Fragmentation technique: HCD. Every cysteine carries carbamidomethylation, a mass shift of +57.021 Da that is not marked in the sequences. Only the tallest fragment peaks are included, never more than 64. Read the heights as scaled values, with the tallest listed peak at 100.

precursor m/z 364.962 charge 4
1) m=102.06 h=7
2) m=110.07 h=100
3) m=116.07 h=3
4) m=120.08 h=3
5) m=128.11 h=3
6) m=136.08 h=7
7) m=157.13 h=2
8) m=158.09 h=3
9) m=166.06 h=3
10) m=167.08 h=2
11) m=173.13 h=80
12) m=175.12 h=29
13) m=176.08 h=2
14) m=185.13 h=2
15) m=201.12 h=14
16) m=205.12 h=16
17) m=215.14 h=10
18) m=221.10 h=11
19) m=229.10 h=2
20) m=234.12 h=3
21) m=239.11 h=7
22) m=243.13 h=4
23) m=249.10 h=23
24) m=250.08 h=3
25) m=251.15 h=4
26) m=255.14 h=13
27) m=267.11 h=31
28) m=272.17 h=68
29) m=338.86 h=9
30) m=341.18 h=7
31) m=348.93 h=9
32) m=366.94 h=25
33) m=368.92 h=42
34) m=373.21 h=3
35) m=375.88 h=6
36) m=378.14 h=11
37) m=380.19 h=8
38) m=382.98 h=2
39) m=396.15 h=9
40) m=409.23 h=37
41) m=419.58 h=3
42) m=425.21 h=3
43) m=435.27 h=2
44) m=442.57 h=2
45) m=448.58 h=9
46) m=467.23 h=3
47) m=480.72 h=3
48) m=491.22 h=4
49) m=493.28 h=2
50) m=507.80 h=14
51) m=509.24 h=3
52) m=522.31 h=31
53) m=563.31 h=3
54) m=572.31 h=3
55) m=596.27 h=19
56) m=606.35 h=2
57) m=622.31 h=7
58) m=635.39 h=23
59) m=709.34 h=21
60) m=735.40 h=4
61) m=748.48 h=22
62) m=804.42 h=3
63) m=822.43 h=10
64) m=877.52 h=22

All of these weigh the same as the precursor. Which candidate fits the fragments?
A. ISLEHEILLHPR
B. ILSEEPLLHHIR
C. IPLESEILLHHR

Final answer: A, ISLEHEILLHPR. Compare the matched b and y ions: 16 for A, 5 for B and 2 for C.

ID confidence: very high, 99%
Interpreted peaks: Imm-E at 102.06 | Imm-H at 110.07 | y1-17 at 158.09 | a2 at 173.13 | y1 at 175.12 | b2 at 201.12 | y3(2+) at 205.12 | int(LE-28) at 215.14 | int(EH-28) at 239.11 | int(LE) at 243.13 | int(EH-18) at 249.10 | int(LH) at 251.15 | y2-17 at 255.14 | int(EH) at 267.11 | y2 at 272.17 | y8(3+) at 338.86 | int(EHE-18) at 378.14 | int(LEH) at 380.19 | int(EHE) at 396.15 | y3 at 409.23 | y10(3+) at 419.58 | y11(3+) at 448.58 | int(SLEH) at 467.23 | int(HEIL) at 493.28 | y8(2+) at 507.80 | int(LEHE) at 509.24 | y4 at 522.31 | y9-18(2+) at 563.31 | y9(2+) at 572.31 | y5 at 635.39 | b6 at 709.34 | y6 at 748.48 | b7-18 at 804.42 | b7 at 822.43 | y7 at 877.52